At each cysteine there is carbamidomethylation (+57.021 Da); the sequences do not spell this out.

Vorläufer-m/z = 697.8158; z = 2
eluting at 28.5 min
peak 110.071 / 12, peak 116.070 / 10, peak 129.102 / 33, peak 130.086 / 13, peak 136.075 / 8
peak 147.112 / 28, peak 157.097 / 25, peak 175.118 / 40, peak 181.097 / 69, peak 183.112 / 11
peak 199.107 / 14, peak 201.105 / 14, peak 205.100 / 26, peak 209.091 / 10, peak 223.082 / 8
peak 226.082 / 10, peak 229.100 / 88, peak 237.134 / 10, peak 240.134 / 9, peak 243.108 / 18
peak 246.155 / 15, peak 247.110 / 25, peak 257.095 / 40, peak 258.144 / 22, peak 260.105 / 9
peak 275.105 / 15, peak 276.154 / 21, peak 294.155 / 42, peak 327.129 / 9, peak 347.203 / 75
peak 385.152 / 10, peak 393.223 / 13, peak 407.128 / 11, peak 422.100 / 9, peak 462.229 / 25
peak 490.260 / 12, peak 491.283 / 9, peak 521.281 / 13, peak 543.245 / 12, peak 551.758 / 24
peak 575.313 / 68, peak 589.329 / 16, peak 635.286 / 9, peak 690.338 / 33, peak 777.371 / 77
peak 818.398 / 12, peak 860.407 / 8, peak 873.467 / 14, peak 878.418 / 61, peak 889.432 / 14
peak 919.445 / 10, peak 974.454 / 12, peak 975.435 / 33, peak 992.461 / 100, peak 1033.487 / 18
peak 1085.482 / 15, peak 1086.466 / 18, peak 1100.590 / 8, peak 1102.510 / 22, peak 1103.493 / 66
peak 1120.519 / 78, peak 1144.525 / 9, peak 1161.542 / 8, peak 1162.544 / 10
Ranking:
#1 [Acetyl]-TMQNTSDLDTAR [99%]
Formula: C54H91N17O24S; Calculated monoisotopic mass: 1393.6144 Da; Protein: Junction plakoglobin (JUP, P14923); Residues: 192-203; Stretches of unproven order: T1-M2
Annotation: 992.461 = y9, 1120.519 = y10, 777.371 = y7, 347.203 = y3, 575.313 = y5, 1103.493 = y10-NH3, 878.418 = y8, 257.095 = b2-H2O, 175.118 = y1, 690.338 = y6, 975.435 = y9-NH3, 247.110 = a2, 462.229 = y4, 551.758 = y10-H2O^2, 1102.510 = y10-H2O, 243.108 = int(QN), 246.155 = y2, 275.105 = b2, 974.454 = y9-H2O, 116.070 = a1, 385.152 = b3-H2O, 260.105 = int(MQ), 860.407 = y8-H2O

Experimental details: Taxon: Homo sapiens. The sample: clinical group: histologically normal; time: adult; material: heart; extract: SDS-PAGE gel protein fractionation; method: gel fractionation, LTQ Orbitrap Elite; fraction: 09. Proteins were digested with trypsin. The fragmentation method was HCD.